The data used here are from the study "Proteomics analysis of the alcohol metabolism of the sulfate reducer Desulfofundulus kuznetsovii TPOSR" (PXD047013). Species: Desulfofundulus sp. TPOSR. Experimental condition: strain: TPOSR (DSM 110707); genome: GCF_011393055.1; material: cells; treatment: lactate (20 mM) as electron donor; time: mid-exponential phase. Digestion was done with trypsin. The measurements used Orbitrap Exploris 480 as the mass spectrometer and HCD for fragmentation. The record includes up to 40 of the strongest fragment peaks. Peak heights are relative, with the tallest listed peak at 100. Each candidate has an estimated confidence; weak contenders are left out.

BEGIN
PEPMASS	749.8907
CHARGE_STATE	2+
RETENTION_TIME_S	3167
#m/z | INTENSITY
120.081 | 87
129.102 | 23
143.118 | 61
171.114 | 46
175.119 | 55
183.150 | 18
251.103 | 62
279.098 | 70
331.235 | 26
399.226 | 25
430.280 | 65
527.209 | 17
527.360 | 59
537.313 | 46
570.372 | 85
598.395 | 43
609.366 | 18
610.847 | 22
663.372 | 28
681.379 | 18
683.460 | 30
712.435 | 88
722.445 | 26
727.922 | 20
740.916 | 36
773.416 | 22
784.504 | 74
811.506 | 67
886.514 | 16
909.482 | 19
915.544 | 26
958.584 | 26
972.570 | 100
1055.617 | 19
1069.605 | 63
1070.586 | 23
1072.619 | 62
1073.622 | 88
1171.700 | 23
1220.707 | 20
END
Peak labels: 175.119 y1 +R, 570.372 y5, 683.460 y6 +L, 784.504 y7 +T, 915.544 y8 +M, 972.570 y9 +G, 1073.622 y10 +T, 537.313 y10^2, 610.847 y11^2 +F, 279.098 b2 +DY, 527.209 b4 +FT, 1055.617 y10-H2O, 251.103 a2, 120.081 F immonium
Call: DYFTGMTLPAKVR
Confidence: 0.99
Calculated mass: 1497.7650 Da
Matched intensity: 45%
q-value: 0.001
Neutral mass: 1497.767 Da
Peptide ends: one end was not made by the enzyme